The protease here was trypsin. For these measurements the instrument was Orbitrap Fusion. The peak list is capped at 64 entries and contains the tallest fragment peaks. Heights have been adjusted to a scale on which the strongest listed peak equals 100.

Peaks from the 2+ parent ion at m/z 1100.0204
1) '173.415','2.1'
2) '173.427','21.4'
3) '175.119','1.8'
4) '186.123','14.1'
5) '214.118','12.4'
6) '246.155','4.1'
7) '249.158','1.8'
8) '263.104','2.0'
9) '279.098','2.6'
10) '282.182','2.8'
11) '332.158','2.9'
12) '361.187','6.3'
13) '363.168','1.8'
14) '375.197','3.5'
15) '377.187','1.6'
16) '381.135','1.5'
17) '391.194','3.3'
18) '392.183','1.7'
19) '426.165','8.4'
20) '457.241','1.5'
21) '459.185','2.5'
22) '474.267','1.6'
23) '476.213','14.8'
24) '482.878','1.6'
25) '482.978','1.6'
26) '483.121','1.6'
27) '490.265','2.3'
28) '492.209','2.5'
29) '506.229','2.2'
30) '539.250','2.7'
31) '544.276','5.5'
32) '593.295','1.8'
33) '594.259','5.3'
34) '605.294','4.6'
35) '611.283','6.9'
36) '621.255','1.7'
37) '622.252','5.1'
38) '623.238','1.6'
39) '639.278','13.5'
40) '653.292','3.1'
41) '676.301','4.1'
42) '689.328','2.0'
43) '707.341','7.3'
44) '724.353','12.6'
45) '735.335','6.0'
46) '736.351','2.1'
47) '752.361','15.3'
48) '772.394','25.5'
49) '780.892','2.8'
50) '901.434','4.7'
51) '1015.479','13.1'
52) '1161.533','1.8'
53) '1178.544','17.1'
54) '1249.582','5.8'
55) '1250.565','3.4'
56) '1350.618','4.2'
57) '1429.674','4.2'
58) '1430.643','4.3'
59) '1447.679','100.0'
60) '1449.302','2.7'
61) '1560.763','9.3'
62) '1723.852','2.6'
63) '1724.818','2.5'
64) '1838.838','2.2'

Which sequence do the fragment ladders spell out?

The precursor at m/z 1100.0204 with charge 2+ has a neutral mass of 2198.026 Da.

y series, read from the C-terminus, starting from water plus a proton (19.018):
y1 175.119: +156.101 = R
y2 246.155: +71.036 = A
y3 375.197: +129.042 = E
y4 474.267: +99.070 = V
y 772.394: +298.127 = a stretch of undetermined residues
y 901.434: +129.040 = E
y 1015.479: +114.045 = N
y 1178.544: +163.065 = Y
y 1249.582: +71.038 = A
y 1350.618: +101.036 = T
y 1447.679: +97.061 = P
y 1560.763: +113.084 = L/I
y 1838.838: +278.075 = tentatively D + Y, or M + M(+15.99), order unknown
Difference between MH+ and the last y ion: 360.20 = a stretch of undetermined residues

b series | from N-terminus | start H+ (1.007):
b2 214.118: +213.111 = tentatively G + R, or N + V, order unknown
b3 361.187: +147.069 = F
b4 476.213: +115.026 = D
b5 639.278: +163.065 = Y
b6 752.361: +113.083 = L/I

Together the steps give <gap 213.111>FDYLPTAYNE<gap 298.127>VEAR, with each open stretch written as its mass. I and L are not distinguished.

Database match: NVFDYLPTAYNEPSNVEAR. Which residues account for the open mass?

213.111 Da is NV, whose residues add up to 213.111.
298.127 Da is PSN, whose residues add up to 298.128.
The peptide's calculated mass is 2198.028 Da.

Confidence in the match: very high
Annotation: 175.12 y1, 246.16 y2, 375.20 y3, 474.27 y4, 772.39 y7, 901.43 y8, 1015.48 y9, 1178.54 y10, 1249.58 y11, 1350.62 y12, 1447.68 y13, 1560.76 y14, 780.89 y14^2, 1838.84 y16, 214.12 b2, 361.19 b3, 476.21 b4, 639.28 b5, 752.36 b6, 457.24 y4-NH3, 1429.67 y13-H2O, 1430.64 y13-NH3, 459.19 b4-NH3, 622.25 b5-NH3, 735.34 b6-NH3, 186.12 a2, 611.28 a5, 263.10 int FD, 279.10 int DY, 392.18 int DYL, 426.17 int FDY, 539.25 int FDYL